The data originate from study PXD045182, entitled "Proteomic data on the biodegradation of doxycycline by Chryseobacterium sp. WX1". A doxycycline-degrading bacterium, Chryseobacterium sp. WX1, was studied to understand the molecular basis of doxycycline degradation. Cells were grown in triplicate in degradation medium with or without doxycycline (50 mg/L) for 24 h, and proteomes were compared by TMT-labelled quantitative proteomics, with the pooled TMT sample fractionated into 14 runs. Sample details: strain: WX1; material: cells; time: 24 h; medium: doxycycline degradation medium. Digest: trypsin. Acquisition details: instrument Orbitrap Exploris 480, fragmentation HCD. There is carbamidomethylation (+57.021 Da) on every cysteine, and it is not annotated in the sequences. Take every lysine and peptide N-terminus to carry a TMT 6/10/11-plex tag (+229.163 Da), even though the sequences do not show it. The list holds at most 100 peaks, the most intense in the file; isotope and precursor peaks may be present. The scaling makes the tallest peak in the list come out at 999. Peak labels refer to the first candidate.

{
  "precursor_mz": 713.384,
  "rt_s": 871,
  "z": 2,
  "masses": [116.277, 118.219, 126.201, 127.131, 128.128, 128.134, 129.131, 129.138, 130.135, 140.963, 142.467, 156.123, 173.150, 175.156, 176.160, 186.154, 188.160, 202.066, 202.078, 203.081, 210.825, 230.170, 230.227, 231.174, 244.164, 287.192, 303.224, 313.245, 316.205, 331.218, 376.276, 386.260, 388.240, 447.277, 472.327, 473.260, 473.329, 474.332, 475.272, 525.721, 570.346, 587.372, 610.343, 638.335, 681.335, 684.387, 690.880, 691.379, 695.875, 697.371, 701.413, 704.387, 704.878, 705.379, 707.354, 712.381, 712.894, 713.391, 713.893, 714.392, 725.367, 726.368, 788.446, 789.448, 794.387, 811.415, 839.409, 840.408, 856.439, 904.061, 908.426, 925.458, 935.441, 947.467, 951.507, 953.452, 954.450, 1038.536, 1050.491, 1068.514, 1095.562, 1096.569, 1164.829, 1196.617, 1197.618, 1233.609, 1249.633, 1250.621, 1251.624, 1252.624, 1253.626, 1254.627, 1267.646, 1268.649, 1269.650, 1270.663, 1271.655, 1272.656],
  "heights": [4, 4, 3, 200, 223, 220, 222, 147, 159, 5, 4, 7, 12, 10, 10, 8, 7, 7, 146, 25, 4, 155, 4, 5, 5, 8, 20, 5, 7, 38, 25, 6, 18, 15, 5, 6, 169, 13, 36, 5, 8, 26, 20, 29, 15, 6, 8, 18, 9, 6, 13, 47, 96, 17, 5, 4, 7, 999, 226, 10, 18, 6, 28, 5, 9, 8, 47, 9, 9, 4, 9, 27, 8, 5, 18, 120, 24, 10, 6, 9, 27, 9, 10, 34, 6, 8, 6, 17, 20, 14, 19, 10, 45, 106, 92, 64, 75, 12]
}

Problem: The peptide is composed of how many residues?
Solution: Number of residues: 9.

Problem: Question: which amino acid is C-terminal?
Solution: Lysine, written K.

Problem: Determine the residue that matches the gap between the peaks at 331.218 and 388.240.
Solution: The peaks are 57.022 apart, matching glycine (G) with residue mass 57.021.

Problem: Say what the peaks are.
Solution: 376.276 = y(1), 473.329 = y(2), 587.372 = y(3), 701.413 = y(4), 788.446 = y(5), 951.507 = y(6), 1038.536 = y(7), 1095.562 = y(8), 331.218 = b(1), 388.240 = b(2), 475.272 = b(3), 638.335 = b(4), 725.367 = b(5), 839.409 = b(6), 953.452 = b(7), 570.346 = y(3)-NH3, 684.387 = y(4)-NH3, 707.354 = b(5)-H2O, 935.441 = b(7)-H2O, 303.224 = a(1), 447.277 = a(3), 610.343 = a(4), 697.371 = a(5), 811.415 = a(6), 925.458 = a(7), 704.387 = precursor-H2O 2+, 704.878 = precursor-NH3 2+, 713.391 = precursor 2+, 230.170 = tag ion, 127.131 = reporter ion, 128.128 = reporter ion, 128.134 = reporter ion, 129.131 = reporter ion, 129.138 = reporter ion, 130.135 = reporter ion, 231.174 = tag ion isotope, 474.332 = y(2) isotope, 705.379 = precursor-NH3 2+ isotope, 713.893 = precursor 2+ isotope, 714.392 = precursor 2+ 2nd isotope, 726.368 = b(5) isotope, 789.448 = y(5) isotope, 840.408 = b(6) isotope, 954.450 = b(7) isotope, 1096.569 = y(8) isotope

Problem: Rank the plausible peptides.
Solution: TGSYSNNPK
P(correct): 0.90